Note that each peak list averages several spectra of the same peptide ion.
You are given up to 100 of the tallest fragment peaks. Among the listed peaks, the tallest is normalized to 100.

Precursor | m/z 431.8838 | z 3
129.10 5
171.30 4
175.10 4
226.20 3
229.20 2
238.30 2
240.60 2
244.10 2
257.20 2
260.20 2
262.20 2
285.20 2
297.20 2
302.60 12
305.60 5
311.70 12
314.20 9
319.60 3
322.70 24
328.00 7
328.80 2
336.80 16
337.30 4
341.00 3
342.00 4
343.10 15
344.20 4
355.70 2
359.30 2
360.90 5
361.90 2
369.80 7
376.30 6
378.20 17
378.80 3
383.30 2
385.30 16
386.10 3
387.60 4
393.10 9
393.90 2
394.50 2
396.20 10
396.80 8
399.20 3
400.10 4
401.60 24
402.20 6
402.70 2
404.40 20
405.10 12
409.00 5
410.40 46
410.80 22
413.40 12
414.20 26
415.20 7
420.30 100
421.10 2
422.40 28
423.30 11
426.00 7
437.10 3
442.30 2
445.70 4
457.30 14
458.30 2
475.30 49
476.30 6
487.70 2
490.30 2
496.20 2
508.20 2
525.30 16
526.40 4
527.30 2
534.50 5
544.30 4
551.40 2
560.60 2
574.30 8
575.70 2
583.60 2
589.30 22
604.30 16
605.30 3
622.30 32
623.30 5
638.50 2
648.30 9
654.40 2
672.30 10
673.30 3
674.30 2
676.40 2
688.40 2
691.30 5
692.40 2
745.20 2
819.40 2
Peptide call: KPANNFM(+15.99)ATQR
Confidence: firm
Theoretical neutral mass: 1292.6296 Da
Matched intensity: 30%
Protein: Uba3-binding protein but2 (but2, P87167)
Residues: 142-152
Peak identities: 175.10 is y1 +R, 475.30 is y4 +ATQ, 622.30 is y5 +M(+15.99), 311.70 is y5^2, 385.30 is y6^2 +F, 226.20 is b2 +KP, 297.20 is b3 +A, 525.30 is b5 +NN, 672.30 is b6 +F, 336.80 is b6^2, 819.40 is b7 +M(+15.99), 410.40 is b7^2, 285.20 is y2-H2O, 457.30 is y4-H2O, 604.30 is y5-H2O, 458.30 is y4-H2O isotope, 476.30 is y4 isotope, 526.40 is b5 isotope, 623.30 is y5 isotope, 673.30 is b6 isotope

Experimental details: The sample was obtained from Schizosaccharomyces pombe. Precursors were fragmented using CID. Expect fragment mass errors of up to 0.5 m/z.